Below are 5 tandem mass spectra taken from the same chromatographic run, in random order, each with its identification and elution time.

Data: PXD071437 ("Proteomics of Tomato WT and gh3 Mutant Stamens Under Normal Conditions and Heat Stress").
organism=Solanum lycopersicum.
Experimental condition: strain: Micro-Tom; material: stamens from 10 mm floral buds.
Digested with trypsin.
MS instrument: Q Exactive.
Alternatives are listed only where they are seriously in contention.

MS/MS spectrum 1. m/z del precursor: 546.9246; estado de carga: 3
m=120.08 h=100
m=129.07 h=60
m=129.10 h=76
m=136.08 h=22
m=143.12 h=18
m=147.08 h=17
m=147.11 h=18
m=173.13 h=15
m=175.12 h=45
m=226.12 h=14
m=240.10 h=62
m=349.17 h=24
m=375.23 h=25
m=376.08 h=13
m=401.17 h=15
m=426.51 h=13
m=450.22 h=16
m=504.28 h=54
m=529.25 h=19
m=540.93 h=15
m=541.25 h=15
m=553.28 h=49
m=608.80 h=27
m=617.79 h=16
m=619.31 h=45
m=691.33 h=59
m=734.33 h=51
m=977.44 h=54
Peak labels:
Imm-F 120.08
y1+ 175.12
b2-H2O+ 240.10
y3+ 375.23
y4+ 504.28
parent-H2O+++ 540.93
parent-NH3+++ 541.25
y9++ 553.28
y10-H2O++ 608.80
y10++ 617.79
y5+ 619.31
y11++ 691.33
y6+ 734.33
y8+ 977.44
Sequence: EQFEKDKDDESLR 0.99
Retention time: 27.6 min

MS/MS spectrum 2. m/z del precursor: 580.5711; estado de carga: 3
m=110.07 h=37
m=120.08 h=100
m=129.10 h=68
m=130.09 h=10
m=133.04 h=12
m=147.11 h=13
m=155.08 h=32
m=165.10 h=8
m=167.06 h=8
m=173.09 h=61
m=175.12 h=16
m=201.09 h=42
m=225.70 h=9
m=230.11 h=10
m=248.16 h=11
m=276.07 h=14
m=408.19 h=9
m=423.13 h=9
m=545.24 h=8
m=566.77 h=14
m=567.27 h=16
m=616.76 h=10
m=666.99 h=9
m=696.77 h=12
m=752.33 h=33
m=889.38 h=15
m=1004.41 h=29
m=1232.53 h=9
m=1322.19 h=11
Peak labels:
Imm-H 110.07
Imm-F 120.08
y1-H2O+ 129.10
y1-NH3+ 130.09
Imm-C(cam) 133.04
y1+ 147.11
a2+ 173.09
b2+ 201.09
y2+ 248.16
C[Carbamidomethyl]D internal 276.07
y3+ 408.19
FC[Carbamidomethyl]D internal 423.13
y10++ 616.76
y11++ 696.77
y6+ 752.33
y7+ 889.38
y8+ 1004.41
y10+ 1232.53
Sequence: AEFC[Carbamidomethyl]DLDHSEQC[Carbamidomethyl]TK 0.99
Retention time: 38.5 min

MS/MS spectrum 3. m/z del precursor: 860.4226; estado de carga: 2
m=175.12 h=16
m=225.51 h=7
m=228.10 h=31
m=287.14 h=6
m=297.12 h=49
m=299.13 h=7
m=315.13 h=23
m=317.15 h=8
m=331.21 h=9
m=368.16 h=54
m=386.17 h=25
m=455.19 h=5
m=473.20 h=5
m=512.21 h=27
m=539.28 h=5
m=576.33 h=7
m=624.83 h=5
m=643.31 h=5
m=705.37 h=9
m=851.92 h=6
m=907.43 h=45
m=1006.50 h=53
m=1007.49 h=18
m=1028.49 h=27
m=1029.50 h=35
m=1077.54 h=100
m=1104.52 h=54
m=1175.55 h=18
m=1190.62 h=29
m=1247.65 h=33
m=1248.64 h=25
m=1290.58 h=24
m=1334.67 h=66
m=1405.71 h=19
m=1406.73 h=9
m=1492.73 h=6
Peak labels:
y1+ 175.12
b2+ 228.10
a3+ 287.14
b3-H2O+ 297.12
b3+ 315.13
b4-H2O+ 368.16
b4+ 386.17
b5-H2O+ 455.19
b5+ 473.20
b6-H2O+ 512.21
y9++ 539.28
y4+ 576.33
b7+ 643.31
y5+ 705.37
parent-NH3++ 851.92
y7+ 907.43
y8+ 1006.50
y9+ 1077.54
y10+ 1190.62
y11+ 1247.65
y12+ 1334.67
y13+ 1405.71
y14+ 1492.73
Sequence: [Acetyl]-ANSASGIAVSDEC[Carbamidomethyl]KLR 0.99
Retention time: 50.5 min

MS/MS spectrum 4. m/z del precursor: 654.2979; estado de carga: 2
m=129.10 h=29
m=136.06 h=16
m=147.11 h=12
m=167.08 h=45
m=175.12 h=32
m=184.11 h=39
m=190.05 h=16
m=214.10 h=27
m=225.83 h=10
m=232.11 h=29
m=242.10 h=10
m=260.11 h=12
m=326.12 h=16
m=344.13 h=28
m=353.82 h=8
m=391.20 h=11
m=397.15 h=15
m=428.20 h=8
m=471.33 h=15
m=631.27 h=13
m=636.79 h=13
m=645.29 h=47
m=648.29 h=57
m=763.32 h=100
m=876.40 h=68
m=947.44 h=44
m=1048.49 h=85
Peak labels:
y1+ 175.12
a2+ 232.11
b2-H2O+ 242.10
b2+ 260.11
b3-NH3+ 344.13
y3+ 391.20
y5-NH3+ 631.27
parent-H2O++ 645.29
y5+ 648.29
y6+ 763.32
y7+ 876.40
y8+ 947.44
y9+ 1048.49
Sequence: QMTALDQESER 0.99
Retention time: 35.1 min

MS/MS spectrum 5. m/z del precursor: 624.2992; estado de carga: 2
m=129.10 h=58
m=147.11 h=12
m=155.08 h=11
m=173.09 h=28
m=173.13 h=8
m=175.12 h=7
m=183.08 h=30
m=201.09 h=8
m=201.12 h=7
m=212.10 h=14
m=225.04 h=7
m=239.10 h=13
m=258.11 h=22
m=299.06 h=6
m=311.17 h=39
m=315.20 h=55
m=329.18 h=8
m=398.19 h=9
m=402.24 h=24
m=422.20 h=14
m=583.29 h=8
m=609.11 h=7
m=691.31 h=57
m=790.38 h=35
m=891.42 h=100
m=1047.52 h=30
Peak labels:
y1-H2O+ 129.10
y1+ 147.11
a2+ 173.09
b2-H2O+ 183.08
b2+ 201.09
y2-NH3+ 201.12
b3+ 258.11
y3+ 315.20
AGVT internal 329.18
y4+ 402.24
y6+ 691.31
y7+ 790.38
y8+ 891.42
y10+ 1047.52
Sequence: EAGVTVC[Carbamidomethyl]ESPAK 0.99
Retention time: 32.4 min